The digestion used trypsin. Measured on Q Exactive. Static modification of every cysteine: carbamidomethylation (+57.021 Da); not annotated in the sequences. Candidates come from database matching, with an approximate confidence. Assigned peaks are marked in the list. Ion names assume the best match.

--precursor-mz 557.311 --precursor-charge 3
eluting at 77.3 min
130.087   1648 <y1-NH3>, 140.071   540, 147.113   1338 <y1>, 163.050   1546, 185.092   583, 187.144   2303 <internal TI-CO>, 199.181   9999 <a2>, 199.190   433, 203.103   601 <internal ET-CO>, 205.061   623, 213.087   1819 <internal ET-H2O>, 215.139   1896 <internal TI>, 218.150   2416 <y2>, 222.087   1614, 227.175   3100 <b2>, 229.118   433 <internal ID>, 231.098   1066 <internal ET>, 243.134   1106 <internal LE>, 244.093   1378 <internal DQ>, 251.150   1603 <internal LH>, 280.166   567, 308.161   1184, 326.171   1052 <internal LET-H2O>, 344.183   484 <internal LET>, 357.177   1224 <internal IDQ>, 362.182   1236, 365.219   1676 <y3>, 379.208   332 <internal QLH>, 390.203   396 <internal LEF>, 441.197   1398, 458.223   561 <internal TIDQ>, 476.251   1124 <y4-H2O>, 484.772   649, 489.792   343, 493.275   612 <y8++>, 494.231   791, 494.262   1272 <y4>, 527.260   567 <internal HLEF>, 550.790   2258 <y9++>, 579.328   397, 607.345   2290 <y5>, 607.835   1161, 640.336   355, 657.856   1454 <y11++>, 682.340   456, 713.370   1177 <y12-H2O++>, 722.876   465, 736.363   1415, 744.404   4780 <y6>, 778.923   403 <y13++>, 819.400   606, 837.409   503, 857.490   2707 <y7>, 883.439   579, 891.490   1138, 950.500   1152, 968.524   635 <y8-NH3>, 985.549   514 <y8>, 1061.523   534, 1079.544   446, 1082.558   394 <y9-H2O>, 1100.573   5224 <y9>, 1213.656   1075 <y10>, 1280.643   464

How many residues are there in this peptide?
Peptide length = 14 residues.

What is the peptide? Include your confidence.
1) LLETIDQLHLEFAK, confident, 99%

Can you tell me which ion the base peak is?
m/z 199.181 is assigned as a2, that is, the first 2 residues (LL), charge 1+, minus CO.

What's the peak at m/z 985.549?
That peak, m/z 985.549, is y8: the last 8 residues (QLHLEFAK), charge 1+.

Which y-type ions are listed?
y1, y2, y3, y4, y5, y6, y7, y8, y9, y10, y11 and y13.

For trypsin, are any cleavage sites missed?
No, none.